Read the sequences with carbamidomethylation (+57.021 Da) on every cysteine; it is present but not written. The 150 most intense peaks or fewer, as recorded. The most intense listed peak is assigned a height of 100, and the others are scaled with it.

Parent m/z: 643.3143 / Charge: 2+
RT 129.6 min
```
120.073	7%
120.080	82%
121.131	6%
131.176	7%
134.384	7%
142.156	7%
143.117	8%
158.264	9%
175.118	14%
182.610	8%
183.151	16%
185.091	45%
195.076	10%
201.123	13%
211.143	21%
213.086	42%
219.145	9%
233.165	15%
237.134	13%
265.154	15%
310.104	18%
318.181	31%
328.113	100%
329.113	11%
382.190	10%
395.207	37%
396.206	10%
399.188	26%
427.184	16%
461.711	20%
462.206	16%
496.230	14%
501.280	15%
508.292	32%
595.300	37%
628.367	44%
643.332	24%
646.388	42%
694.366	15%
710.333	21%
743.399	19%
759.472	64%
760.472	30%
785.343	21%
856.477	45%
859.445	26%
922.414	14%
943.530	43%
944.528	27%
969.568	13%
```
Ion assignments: 265.154 y_2 +FV; 501.280 y_4 +HV; 859.445 y_7 +NML; 213.086 b_2 +DP; 328.113 b_3 +D; 427.184 b_4 +V; 785.343 b_7 +NML; 922.414 b_8 +H; 461.711 b_8++; 195.076 b_2-H2O; 310.104 b_3-H2O; 185.091 a_2; 399.188 a_4; 382.190 internal-MLH; 496.230 internal-NMLH; 120.080 F immonium
Rank 1: DPDVNMLHVFV
Confidence: 99%
Modified residues: none
Formula: C58H88N14O17S
Calculated monoisotopic mass: 1284.6173 Da
Precursor error: -2.5 ppm
Cleavages seen: 6 of 10
Taxon: Homo sapiens
Observed mass: 1284.614 Da
Peptide ends: one end was not made by the enzyme
Order not shown by the fragments: D1-P2, N5-L7, F10-V11

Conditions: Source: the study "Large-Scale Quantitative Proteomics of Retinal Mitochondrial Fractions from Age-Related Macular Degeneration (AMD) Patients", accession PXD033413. Taxon: Homo sapiens. Sample conditions: material: retinal pigment epithelium, organelle-enriched fraction; clinical group: early AMD (Minnesota Grading System stage 2). Protease for the digest: trypsin. MS instrument: Orbitrap Fusion Lumos.